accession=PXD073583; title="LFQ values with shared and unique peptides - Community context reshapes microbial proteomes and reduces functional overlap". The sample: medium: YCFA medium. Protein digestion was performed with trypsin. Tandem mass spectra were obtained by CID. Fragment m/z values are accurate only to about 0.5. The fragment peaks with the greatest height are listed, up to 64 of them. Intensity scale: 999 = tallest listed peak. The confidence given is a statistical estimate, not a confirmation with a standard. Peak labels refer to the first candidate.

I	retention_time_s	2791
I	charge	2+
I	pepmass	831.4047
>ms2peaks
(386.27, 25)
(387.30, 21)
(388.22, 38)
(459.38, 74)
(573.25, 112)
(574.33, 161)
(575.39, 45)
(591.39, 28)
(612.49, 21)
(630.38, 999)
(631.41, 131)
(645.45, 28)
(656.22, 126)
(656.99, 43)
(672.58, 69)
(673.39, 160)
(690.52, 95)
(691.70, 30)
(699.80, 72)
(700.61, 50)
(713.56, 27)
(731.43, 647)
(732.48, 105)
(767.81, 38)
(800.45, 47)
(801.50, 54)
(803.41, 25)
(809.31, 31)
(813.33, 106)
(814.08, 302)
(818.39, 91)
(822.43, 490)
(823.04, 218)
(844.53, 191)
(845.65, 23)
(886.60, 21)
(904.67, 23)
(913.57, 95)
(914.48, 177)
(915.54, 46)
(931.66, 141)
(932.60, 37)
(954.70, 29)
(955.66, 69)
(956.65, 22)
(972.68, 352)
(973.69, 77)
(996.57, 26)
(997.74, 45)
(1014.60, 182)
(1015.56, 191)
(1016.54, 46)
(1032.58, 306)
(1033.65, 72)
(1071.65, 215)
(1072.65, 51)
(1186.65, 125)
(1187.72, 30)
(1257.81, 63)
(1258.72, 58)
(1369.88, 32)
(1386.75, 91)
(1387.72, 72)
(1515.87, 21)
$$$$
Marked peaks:
  386.27 y3-H2O
  388.22 b3-NH3
  459.38 b4-NH3
  573.25 b5-H2O
  574.33 b5-NH3
  575.39 b5-NH3+i
  591.39 b5
  630.38 y5
  631.41 y5+i
  673.39 b6-NH3
  690.52 b6
  691.70 b6+i
  731.43 y6
  732.48 y6+i
  800.45 b7-H2O
  801.50 b7-NH3
  818.39 b7
  822.43 precursor-H2O^2
  844.53 y7
  845.65 y7+i
  913.57 b8-H2O
  914.48 b8-NH3
  915.54 b8-NH3+i
  931.66 b8
  932.60 b8+i
  954.70 y8-H2O
  972.68 y8
  973.69 y8+i
  1014.60 b9-H2O
  1015.56 b9-NH3
  1016.54 b9-NH3+i
  1032.58 b9
  1033.65 b9+i
  1071.65 y9
  1072.65 y9+i
  1186.65 y10
  1187.72 y10+i
  1257.81 y11
  1386.75 y12
  1387.72 b12
Candidate sequences:
1) QFEADVQLTPEEQK [0.99]
Formula: C72H112N18O27 | Precursor error: +0.3 ppm | Matched intensity: 80% | From protein: Uncharacterized conserved protein YaaN involved in tellurite resistance (SAMN02745229_02829, A0A1M5ZYL4) | Measured neutral mass: 1660.795 Da